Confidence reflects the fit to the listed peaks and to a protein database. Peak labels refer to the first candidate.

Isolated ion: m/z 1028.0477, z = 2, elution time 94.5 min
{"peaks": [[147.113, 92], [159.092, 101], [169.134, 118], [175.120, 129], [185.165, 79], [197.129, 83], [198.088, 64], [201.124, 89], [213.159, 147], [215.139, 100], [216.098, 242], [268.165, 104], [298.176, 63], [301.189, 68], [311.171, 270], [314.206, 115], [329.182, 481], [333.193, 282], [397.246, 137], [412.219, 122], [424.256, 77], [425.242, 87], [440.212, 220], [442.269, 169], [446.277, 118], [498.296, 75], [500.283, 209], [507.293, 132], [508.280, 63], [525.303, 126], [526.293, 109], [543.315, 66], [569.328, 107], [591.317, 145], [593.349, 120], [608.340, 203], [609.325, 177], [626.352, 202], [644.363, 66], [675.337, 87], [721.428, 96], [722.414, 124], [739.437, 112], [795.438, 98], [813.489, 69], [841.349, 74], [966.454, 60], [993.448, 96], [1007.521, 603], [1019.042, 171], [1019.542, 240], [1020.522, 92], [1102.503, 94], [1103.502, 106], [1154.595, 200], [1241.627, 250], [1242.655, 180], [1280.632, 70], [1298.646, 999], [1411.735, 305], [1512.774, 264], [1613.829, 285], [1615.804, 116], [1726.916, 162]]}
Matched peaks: [(147.113, "y1"), (333.193, "y2"), (446.277, "y3"), (593.349, "y4"), (795.438, "y6"), (1007.521, "y8"), (1154.595, "y9"), (1241.627, "y10"), (1298.646, "y11"), (1411.735, "y12"), (1512.774, "y13"), (1613.829, "y14"), (1726.916, "y15"), (216.098, "b2"), (329.182, "b3"), (442.269, "b4"), (543.315, "b5"), (644.363, "b6"), (1280.632, "y11-H2O"), (198.088, "b2-H2O"), (311.171, "b3-H2O"), (424.256, "b4-H2O"), (425.242, "b4-NH3"), (525.303, "b5-H2O"), (526.293, "b5-NH3"), (626.352, "b6-H2O"), (739.437, "b7-H2O"), (1242.655, "b12-H2O"), (301.189, "a3"), (1019.042, "precursor-H2O++"), (1019.542, "precursor-NH3++"), (197.129, "int. LT-H2O"), (201.124, "int. SI"), (215.139, "int. LT"), (314.206, "int. SIL"), (675.337, "int. PDTTFI"), (159.092, "immonium W")]
Peptide call: QSILTTIGSFPDTTFIWK [0.99]
PTMs: none; Chemical formula: C97H147N21O28; Mass error: +4.1 ppm; Explained intensity: 69%; Bond coverage: 14 of 17; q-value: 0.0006; From protein: glucuronosyltransferase (WBGene00104261, A0A2A6CW86); Residues: 342-359; Species: Pristionchus pacificus; Measured neutral mass: 2054.081 Da; Residues whose order the peaks leave open: Q1-S2, P11-D12

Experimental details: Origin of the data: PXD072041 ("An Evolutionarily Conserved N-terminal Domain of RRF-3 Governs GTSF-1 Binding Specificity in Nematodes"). Organisms in this study: Caenorhabditis briggsae and Pristionchus pacificus. Conditions of this sample: material: whole animals (gravid adults); genotype: wild type; treatment: IgG control (rabbit IgG); time: adult; extract: immunoprecipitation. Digestion enzyme: trypsin. Peptides were fragmented with HCD and the spectra were recorded on Q Exactive Plus.